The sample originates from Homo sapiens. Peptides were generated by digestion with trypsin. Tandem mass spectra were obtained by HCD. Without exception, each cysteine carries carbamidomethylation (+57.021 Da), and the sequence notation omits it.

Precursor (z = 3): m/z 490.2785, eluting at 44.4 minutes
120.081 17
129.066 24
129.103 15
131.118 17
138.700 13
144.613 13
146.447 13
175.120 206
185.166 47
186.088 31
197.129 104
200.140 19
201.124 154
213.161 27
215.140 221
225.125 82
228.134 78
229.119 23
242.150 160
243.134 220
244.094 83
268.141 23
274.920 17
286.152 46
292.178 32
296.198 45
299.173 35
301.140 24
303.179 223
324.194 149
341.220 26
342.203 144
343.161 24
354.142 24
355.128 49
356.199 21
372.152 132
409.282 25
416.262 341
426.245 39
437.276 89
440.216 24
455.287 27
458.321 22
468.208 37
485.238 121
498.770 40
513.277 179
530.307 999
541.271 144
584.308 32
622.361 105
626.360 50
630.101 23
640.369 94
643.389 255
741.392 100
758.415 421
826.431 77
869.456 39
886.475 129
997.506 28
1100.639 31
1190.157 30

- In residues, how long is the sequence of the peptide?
  13 amino acid residues.

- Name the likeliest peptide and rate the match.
  ELVLQGADINLQR [0.99]

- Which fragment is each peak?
  530.307 y4+; 758.415 y6+; 416.262 y3+; 643.389 y5+; 303.179 y2+; 215.140 a2+; 243.134 b2+; 175.120 y1+; 513.277 y4-NH3+; 242.150 internal LQ; 201.124 internal DI-CO; 324.194 b3-H2O+; 342.203 b3+; 372.152 internal QGAD; 886.475 y8+; 622.361 b6-H2O+; 741.392 y6-NH3+; 640.369 b6+; 437.276 b4-H2O+; 244.094 internal GAD; 225.125 b2-H2O+; 228.134 internal IN; 826.431 b8+; 626.360 y5-NH3+; 185.166 internal LV-CO; 286.152 y2-NH3+; 498.770 y9-H2O++; 869.456 y8-NH3+; 299.173 internal LQG; 186.088 internal QG; 997.506 y9-NH3+; 455.287 b4+; 213.161 internal LV; 341.220 internal VLQ; 129.066 internal GA; 343.161 internal DIN; 229.119 internal DI; 200.140 internal IN-CO

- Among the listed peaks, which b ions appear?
  b2, b3, b4, b6 and b8.